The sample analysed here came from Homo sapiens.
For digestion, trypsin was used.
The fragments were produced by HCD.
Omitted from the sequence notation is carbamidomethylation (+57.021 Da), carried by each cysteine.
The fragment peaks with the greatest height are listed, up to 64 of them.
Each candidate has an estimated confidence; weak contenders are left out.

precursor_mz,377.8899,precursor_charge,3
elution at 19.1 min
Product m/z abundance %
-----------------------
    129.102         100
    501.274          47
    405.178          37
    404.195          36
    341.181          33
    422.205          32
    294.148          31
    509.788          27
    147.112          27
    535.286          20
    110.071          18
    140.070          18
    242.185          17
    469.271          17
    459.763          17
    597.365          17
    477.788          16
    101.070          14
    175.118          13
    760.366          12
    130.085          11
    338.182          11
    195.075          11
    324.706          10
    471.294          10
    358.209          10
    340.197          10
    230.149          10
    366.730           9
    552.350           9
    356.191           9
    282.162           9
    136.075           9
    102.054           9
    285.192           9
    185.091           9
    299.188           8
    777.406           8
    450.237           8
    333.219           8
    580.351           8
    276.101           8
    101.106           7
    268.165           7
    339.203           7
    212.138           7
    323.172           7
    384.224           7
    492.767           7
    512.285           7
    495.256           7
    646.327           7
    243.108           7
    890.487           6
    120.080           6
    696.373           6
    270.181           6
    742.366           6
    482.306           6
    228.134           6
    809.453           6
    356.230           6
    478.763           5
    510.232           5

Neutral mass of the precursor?
(m/z − 1.00728) × 3 = 1130.648 Da.

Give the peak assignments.
147.112: y1 +K
294.148: y2 +M(ox)
422.205: y3 +Q
535.286: y4 +I
509.788: y8++
340.197: y8+++
242.185: b2 +IK
597.365: b5 +INQ
299.188: b5++
129.102: y1-H2O
130.085: y1-NH3
230.149: y2-CH4SO
358.209: y3-CH4SO
404.195: y3-H2O
405.178: y3-NH3
471.294: y4-CH4SO
646.327: y5-NH3
760.366: y6-NH3
477.788: y8-CH4SO++
501.274: y8-NH3++
580.351: b5-NH3
356.191: internal-INQ
356.230: internal-KIN
101.070: Imm-Q
101.106: Imm-K

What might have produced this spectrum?
IKINQIQM(ox)K
Probability correct: 99%